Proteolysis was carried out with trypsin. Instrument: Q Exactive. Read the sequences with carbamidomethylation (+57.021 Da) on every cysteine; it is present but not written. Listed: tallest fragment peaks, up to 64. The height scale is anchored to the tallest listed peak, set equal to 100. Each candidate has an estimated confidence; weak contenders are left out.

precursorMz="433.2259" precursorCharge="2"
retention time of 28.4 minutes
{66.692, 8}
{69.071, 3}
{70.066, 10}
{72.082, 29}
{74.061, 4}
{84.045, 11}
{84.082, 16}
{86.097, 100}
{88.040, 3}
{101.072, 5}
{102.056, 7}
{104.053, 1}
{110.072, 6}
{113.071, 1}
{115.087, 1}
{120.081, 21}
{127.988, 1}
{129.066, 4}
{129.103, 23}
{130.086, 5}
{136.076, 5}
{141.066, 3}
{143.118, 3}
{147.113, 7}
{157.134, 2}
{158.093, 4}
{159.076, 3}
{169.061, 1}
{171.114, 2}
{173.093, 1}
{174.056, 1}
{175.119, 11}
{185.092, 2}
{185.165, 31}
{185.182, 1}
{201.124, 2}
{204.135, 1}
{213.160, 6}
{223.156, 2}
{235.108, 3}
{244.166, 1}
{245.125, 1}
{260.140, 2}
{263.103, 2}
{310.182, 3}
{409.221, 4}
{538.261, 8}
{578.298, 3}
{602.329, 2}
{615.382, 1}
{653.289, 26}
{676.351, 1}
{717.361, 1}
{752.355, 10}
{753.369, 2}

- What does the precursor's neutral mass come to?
  With 1.00728 as the proton mass, (m/z − 1.00728) × 2 = 864.437 Da.

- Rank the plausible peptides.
  IVDEFSR [99%]

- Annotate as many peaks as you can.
  imm(V) 72.082 | imm(E-H2O) 84.045 | imm(L/I) 86.097 | imm(D) 88.040 | imm(E) 102.056 | imm(F) 120.081 | y1-NH3 158.093 | y1 175.119 | a2 185.165 | b2 213.160 | internal FS 235.108 | y2-NH3 245.125 | y3 409.221 | y4 538.261 | y5 653.289 | y6 752.355

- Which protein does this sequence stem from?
  histidine kinase (Pden_4128, A1B9J8), residues 567 to 573.

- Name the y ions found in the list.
  y1, y3, y4, y5 and y6.

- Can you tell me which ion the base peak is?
  What appears at m/z 86.097 is imm(L/I), namely the immonium ion of leucine or isoleucine.